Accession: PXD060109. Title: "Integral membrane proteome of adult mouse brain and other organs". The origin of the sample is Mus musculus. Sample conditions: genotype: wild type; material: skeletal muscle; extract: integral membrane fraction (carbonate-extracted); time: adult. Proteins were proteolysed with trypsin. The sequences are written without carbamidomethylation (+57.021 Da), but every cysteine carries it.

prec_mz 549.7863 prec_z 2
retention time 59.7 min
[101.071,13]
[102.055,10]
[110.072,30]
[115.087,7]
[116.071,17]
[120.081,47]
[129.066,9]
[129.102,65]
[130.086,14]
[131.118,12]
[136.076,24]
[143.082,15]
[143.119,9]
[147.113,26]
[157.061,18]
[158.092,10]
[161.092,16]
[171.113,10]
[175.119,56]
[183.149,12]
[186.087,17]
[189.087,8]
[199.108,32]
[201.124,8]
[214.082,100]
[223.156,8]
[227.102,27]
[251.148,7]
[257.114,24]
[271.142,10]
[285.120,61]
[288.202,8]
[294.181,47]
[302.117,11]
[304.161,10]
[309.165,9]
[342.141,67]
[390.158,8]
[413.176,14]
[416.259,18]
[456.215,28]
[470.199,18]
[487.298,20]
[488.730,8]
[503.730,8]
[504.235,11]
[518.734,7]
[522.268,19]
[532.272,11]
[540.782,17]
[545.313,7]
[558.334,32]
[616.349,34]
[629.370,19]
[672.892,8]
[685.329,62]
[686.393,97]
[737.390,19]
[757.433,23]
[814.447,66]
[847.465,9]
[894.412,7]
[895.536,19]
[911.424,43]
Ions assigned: {"175.119": "y1", "288.202": "y2", "416.259": "y4", "487.298": "y5", "558.334": "y6", "629.370": "y7", "686.393": "y8", "757.433": "y9", "814.447": "y10", "157.061": "b2", "214.082": "b3", "285.120": "b4", "342.141": "b5", "413.176": "b6", "470.199": "b7", "158.092": "y1-NH3", "129.066": "a2", "186.087": "a3", "540.782": "prec-H2O++", "115.087": "internal AA-CO", "143.082": "internal AA"}
Best hit: (+27.99)-AGGAGAGAAAGALR
Posterior probability: 90%
Next best: none
PTMs: formylation on the N-terminus
Mass error: +0.3 ppm
Matched intensity: 46%
Bond coverage: 11 of 13
Species: Mus musculus
Order not fixed by the main ion series: A1-G2, G11-A12